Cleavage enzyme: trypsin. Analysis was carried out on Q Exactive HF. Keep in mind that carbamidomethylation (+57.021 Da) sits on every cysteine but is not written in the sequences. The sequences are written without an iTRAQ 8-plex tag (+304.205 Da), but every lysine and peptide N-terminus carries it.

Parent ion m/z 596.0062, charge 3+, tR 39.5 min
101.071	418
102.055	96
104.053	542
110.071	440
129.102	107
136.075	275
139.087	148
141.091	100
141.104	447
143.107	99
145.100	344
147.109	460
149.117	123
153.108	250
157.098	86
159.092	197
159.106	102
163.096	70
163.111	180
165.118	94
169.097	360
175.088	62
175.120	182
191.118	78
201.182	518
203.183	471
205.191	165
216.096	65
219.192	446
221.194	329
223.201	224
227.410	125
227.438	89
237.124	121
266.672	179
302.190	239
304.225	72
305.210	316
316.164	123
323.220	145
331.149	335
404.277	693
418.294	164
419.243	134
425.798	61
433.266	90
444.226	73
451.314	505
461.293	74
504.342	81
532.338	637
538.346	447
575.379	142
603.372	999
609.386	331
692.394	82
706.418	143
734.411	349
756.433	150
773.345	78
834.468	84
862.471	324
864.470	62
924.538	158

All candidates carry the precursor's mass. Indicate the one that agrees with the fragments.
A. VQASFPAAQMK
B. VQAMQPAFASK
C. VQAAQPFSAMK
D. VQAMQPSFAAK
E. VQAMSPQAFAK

The answer is B, VQAMQPAFASK. The b and y ion matches total 4 for A, 9 for B, 4 for C, 7 for D and 5 for E.

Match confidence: confident
Peak labels:
451.314	y1 +K
538.346	y2 +S
609.386	y3 +A
924.538	y6 +PAF
404.277	b1 +V
532.338	b2 +Q
603.372	b3 +A
734.411	b4 +M
862.471	b5 +Q
504.342	a2
575.379	a3
706.418	a4
316.164	PAF internal
101.071	immonium Q
104.053	immonium M
305.210	cleaved tag